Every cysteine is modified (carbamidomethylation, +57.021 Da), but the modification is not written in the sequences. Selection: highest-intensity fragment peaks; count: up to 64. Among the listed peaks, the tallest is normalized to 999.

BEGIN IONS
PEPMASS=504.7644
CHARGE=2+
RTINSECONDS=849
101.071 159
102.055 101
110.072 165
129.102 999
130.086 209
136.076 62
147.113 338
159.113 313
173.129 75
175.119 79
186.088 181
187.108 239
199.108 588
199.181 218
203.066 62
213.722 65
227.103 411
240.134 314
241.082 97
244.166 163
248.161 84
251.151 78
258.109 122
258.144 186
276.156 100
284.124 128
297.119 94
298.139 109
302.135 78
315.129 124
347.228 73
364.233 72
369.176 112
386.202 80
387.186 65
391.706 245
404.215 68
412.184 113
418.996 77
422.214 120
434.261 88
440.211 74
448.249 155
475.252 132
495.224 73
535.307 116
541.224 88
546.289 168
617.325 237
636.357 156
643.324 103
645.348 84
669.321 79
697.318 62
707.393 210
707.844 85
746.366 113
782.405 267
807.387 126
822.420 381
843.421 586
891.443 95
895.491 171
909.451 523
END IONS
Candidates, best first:
1. VSDATTSSLK, near certain, 99%
Modified residues: none
Chemical formula: C41H73N11O18
Theoretical neutral mass: 1007.5135 Da
Precursor error: +0.7 ppm
Intensity explained: 35%
Labelled peaks: y1 147.11, y3 347.23, y4 434.26, y5 535.31, y6 636.36, y7 707.39, y8 822.42, y9 909.45, b2 187.11, b3 302.14, y1-18 129.10, y1-17 130.09, y9-18 891.44, b3-18 284.12, a2 159.11

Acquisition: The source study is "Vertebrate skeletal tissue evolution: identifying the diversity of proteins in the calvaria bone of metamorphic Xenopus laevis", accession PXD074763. The sample is from Xenopus laevis. Conditions of this sample: material: calvaria bone (frontoparietal); time: stage NF60 (metamorphic tadpole). Proteolysis: trypsin. MS instrument: Q Exactive HF-X | fragmentation: HCD.